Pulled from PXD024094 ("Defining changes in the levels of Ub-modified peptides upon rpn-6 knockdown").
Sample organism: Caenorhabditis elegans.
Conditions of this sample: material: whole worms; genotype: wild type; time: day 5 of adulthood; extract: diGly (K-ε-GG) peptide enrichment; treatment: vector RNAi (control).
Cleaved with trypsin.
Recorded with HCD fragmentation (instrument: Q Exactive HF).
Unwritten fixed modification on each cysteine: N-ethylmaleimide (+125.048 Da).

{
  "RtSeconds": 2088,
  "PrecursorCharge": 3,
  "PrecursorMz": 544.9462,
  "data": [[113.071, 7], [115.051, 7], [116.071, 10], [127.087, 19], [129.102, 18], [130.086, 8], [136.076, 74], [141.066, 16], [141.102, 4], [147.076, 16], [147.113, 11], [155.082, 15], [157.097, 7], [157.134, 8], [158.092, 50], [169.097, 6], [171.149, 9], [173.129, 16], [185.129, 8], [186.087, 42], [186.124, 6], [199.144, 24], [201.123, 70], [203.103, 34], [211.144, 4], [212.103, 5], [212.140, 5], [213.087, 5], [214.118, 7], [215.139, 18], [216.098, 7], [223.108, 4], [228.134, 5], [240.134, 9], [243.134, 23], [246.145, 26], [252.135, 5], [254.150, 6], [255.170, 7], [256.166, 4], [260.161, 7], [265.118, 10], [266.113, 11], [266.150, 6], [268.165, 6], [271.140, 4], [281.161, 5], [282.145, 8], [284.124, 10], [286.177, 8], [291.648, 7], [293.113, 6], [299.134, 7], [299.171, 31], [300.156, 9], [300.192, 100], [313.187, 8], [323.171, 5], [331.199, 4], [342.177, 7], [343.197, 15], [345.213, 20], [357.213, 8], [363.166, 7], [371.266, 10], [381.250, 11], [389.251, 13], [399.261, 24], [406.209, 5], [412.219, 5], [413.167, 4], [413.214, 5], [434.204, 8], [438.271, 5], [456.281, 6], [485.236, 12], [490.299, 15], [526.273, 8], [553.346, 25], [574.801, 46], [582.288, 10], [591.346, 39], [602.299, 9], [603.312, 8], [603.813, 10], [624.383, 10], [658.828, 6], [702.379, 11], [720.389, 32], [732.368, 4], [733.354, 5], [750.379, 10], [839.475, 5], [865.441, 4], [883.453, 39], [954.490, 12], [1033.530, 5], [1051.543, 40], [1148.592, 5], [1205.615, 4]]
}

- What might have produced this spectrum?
  NALEGPPAYETTK(gg)K
Probability correct: 99%

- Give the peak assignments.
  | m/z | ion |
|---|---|
| 129.102 | y1-H2O+ |
| 130.086 | y1-NH3+ |
| 136.076 | imm(Y) |
| 147.113 | y1+ |
| 158.092 | a2+ |
| 186.087 | b2+ |
| 252.135 | internal GPP |
| 266.113 | internal EGP-H2O |
| 266.150 | internal PPA |
| 281.161 | b3-H2O+ |
| 282.145 | b3-NH3+ |
| 284.124 | internal EGP |
| 299.171 | b3+ |
| 300.156 | internal LEG |
| 323.171 | internal GPPA |
| 389.251 | y2+ |
| 485.236 | b5+ |
| 490.299 | y3+ |
| 526.273 | y8++ |
| 574.801 | y9++ |
| 582.288 | b6+ |
| 591.346 | y4+ |
| 603.312 | y10++ |
| 603.813 | y10++ isotope |
| 658.828 | y11-H2O++ |
| 702.379 | y5-H2O+ |
| 720.389 | y5+ |
| 732.368 | b8-H2O+ |
| 733.354 | b8-NH3+ |
| 750.379 | b8+ |
| 865.441 | y6-H2O+ |
| 883.453 | y6+ |
| 954.490 | y7+ |
| 1033.530 | y8-H2O+ |
| 1051.543 | y8+ |
| 1148.592 | y9+ |
| 1205.615 | y10+ |

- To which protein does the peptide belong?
  Protein containing ALS2cr12 (ALS2CR12) signature (ddn-1, Q95Q93), residues 380 to 393.

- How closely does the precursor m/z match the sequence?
  The calculated value is m/z 544.9458, and the resulting error is +0.8 ppm.